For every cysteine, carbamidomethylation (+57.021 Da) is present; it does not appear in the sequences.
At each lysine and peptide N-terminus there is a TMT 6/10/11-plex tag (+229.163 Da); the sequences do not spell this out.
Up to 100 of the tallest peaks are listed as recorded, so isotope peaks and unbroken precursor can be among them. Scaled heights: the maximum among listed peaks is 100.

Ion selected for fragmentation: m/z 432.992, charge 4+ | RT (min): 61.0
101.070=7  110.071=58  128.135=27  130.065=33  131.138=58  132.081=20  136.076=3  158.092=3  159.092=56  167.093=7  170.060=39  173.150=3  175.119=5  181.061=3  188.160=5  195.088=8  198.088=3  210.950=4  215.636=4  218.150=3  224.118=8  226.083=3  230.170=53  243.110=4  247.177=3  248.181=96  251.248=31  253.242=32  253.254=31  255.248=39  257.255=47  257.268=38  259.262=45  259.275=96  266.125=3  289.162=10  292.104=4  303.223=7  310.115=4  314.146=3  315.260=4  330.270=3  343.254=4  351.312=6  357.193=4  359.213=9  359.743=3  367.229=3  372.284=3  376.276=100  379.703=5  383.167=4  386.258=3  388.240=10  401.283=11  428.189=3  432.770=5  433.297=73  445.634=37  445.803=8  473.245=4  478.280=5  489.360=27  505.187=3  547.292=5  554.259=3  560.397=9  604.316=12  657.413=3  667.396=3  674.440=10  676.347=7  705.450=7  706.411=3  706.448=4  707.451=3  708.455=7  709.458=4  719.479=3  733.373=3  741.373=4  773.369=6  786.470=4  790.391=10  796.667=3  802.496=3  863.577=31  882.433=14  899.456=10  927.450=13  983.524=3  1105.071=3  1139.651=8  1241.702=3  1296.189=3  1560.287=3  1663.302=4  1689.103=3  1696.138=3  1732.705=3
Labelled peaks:
101.070  immonium Q
110.071  immonium H
128.135  tag reporter
131.138  tag reporter
159.092  immonium W
230.170  tag ion
310.115  int. DGH
314.146  int. QNA
376.276  y1
489.360  y2
560.397  y3
657.413  y4-NH3
674.440  y4
733.373  b4
790.391  b5
802.496  y5
899.456  a6
927.450  b6
Candidate: WTTDGHQNALK
Est. probability: 99%
Chemical formula: C71[13C]8H123N19[15N]2O22; Calculated monoisotopic mass: 1727.9361 Da; Bond coverage: 7 of 10; Protein match: Profilin (MGAL_10B003541, A0A8B6DWF4); Position in protein: 51-61; Protein's organism: Mytilus galloprovincialis; Observed mass: 1727.939 Da

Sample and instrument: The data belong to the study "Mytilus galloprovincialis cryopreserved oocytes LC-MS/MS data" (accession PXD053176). This one is from Mytilus galloprovincialis. Sample conditions: material: oocytes; multiplexed conditions: seawater control, DMSO 1.5 M, ethylene glycol 1.5 M, each cryoprotectant with flash freezing or monitored slow freezing; fraction: 6. enzyme=trypsin. Analysis was carried out on LTQ Orbitrap Elite.